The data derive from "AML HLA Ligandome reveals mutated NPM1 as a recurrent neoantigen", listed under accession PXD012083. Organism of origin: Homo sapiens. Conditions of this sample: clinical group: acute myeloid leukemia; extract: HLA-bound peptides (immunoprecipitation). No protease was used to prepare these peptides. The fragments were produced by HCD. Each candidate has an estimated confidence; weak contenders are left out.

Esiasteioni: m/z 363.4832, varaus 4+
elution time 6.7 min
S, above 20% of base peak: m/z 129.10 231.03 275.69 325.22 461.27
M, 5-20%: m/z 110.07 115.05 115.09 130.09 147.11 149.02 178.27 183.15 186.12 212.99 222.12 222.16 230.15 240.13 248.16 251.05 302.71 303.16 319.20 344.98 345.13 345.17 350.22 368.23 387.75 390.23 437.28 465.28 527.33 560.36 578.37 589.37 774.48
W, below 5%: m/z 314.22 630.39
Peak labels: y1 (147.11), y2 (248.16), y3 (319.20), y4 (390.23), y5 (461.27), y6 (589.37), y8 (774.48), y8 2+ (387.75), y9 2+ (437.28), b2 (240.13), b3 (368.23), b4 (465.28), b5 (578.37), y1-H2O (129.10), y1-NH3 (130.09), y2-H2O (230.15), b2-H2O (222.12), b3-H2O (350.22), b5-H2O (560.36), int. GKK (314.22)
Suggested sequence: (pyro)-QKKPLVGKKAAATK, near certain
Elemental formula: C66H119N19O17
Precursor mass error: +0.4 ppm
Cleavages seen: 11 of 13
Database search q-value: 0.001
Source protein: Large ribosomal subunit protein uL4 (RPL4, P36578)
Position in protein: 392-405
Protein's organism: Homo sapiens